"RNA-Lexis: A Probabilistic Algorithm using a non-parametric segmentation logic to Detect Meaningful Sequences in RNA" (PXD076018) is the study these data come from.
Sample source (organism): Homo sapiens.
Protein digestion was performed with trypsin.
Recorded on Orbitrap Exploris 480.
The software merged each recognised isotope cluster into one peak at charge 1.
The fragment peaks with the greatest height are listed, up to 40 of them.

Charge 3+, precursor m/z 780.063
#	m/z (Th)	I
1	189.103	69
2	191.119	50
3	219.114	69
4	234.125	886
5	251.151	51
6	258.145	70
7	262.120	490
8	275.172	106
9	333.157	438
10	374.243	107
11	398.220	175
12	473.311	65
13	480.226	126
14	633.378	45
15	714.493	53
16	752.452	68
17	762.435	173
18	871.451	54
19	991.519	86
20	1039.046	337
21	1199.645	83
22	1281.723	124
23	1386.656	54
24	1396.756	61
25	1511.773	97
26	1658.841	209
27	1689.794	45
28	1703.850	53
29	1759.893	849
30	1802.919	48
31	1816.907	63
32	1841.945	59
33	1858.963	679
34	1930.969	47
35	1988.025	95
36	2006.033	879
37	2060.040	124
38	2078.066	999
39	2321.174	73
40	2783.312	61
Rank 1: [+57.0215]-GFAFVTFDDHDTVDKIVVQK
Assignment confidence: 65%
Other possibilities: none close
Marked peaks:
- a2, 234.125
- y17, 2006.033
- y15, 1759.893
- y16, 1858.963
- b2, 262.120
- b3, 333.157
- y18 2+, 1039.046
- y14, 1658.841
- b4, 480.226
- y18-NH3, 2060.040
- y11, 1281.723
- y3, 374.243
- y2, 275.172
- y13, 1511.773
- y17-H2O, 1988.025
- y2-NH3, 258.145
- internal-FA, 219.114
- y4, 473.311
- y12, 1396.756
- y16-NH3, 1841.945
- y15-H2O 2+, 871.451
- y6, 714.493
- internal-FA-CO, 191.119